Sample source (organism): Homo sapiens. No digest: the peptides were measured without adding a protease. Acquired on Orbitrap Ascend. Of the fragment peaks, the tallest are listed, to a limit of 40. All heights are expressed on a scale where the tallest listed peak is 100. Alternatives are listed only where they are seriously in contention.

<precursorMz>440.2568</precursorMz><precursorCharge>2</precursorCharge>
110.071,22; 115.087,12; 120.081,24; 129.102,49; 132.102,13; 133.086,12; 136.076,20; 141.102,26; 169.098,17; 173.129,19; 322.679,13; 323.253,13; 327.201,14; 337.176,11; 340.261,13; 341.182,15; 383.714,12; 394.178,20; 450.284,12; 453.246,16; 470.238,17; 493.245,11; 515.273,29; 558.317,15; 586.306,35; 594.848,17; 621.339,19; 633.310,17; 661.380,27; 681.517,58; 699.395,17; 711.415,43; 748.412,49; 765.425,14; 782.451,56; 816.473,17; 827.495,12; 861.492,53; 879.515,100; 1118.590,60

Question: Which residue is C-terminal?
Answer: It is leucine or isoleucine (L/I).

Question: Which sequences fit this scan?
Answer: PAKLHNSL - 98%

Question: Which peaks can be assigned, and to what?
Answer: {"y(1) +L": 132.10, "y(4) +HNS": 470.24, "y(6) +KL": 711.42, "y(7) +A": 782.45, "b(2) +PA": 169.10, "b(6)": 661.38, "b(7) +S": 748.41, "y(7)-NH3": 765.43, "b(6)-NH3++": 322.68, "a(2)": 141.10, "int(AKLH)": 450.28, "immonium H": 110.07}

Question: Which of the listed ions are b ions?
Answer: b2, b6 and b7.